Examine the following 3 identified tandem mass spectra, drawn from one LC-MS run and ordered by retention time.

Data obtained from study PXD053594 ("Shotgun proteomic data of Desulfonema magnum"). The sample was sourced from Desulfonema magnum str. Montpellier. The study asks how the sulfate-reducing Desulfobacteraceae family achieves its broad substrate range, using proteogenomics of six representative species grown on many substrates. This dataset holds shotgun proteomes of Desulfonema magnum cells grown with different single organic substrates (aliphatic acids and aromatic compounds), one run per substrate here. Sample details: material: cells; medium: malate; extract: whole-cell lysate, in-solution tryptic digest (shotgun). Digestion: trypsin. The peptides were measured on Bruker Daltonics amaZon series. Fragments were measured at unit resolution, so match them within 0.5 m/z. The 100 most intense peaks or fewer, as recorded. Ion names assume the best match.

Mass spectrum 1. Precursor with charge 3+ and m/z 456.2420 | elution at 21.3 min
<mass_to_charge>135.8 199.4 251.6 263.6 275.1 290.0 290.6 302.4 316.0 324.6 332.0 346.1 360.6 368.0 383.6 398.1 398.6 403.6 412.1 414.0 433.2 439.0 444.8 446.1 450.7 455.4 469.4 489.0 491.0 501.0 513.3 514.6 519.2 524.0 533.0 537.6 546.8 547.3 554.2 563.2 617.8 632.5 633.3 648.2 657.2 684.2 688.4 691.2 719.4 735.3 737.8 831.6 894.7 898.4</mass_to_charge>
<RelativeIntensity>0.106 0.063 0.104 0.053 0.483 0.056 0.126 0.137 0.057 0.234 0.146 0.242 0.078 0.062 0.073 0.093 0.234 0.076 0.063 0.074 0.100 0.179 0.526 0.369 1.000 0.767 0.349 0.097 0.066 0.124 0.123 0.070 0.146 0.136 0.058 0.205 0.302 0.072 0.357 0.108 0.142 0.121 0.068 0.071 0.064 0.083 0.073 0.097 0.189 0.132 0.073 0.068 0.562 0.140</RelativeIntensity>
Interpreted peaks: 275.1 (y2), 519.2 (y4), 648.2 (y5), 324.6 (y5(2+)), 735.3 (y6), 898.4 (y7), 398.1 (b3), 469.4 (b4), 632.5 (b5), 719.4 (b6), 546.8 (b9(2+))
Interpretation: RLQAYSEDEKK - confident
Calculated mass: 1365.6888 Da; Matched intensity: 24%; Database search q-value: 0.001; Species: Desulfonema magnum; Observed mass: 1365.704 Da

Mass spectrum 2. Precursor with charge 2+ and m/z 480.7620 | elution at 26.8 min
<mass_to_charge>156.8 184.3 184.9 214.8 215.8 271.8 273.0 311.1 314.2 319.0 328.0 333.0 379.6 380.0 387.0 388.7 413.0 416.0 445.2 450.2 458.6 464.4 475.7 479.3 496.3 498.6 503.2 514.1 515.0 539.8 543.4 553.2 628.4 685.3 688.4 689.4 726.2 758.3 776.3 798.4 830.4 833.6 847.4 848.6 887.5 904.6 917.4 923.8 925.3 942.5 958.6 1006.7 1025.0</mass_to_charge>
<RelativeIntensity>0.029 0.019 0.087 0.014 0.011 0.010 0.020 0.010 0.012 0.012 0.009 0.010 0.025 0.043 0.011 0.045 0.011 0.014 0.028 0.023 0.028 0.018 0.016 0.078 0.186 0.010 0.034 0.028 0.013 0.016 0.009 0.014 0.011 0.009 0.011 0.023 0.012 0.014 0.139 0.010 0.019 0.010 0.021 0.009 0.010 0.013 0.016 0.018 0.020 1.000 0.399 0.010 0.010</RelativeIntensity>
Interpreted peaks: 503.2 (y5), 689.4 (y7), 776.3 (y8), 388.7 (y8(2+)), 847.4 (y9), 184.9 (b2), 848.6 (y9 iso1)
Interpretation: LASGEVAGEK - confident
Calculated mass: 959.4924 Da; Matched intensity: 13%; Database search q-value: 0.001; Species: Desulfonema magnum; Observed mass: 959.509 Da

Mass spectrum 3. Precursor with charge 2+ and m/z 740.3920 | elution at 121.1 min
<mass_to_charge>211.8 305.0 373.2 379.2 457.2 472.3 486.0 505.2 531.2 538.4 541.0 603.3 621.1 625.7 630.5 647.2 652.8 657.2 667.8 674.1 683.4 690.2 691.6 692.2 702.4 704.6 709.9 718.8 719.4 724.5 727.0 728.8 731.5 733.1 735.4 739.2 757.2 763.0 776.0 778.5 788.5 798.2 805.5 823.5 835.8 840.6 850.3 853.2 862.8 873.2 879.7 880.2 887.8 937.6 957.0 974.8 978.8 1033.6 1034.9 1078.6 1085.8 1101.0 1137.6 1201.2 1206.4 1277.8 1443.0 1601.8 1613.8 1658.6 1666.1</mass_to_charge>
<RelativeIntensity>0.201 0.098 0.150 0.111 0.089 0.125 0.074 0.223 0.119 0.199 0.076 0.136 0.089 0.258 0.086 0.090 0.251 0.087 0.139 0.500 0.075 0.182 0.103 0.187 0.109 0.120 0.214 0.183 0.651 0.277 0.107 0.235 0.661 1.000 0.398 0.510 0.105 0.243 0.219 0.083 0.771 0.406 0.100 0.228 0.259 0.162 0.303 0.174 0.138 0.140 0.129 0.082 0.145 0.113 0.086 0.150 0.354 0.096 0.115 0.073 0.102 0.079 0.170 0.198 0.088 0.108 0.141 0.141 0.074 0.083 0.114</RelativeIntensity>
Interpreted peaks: 373.2 (y3), 472.3 (y4), 630.5 (y6), 788.5 (y8), 887.8 (y9), 974.8 (y10), 1137.6 (y11), 692.2 (b6), 850.3 (b8), 937.6 (b9), 674.1 (b6-H2O or y13-H2O(2+))
Interpretation: DNLYSVGTSAVILK - confident
Calculated mass: 1478.7981 Da; Matched intensity: 19%; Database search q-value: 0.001; Species: Desulfonema magnum; Observed mass: 1478.769 Da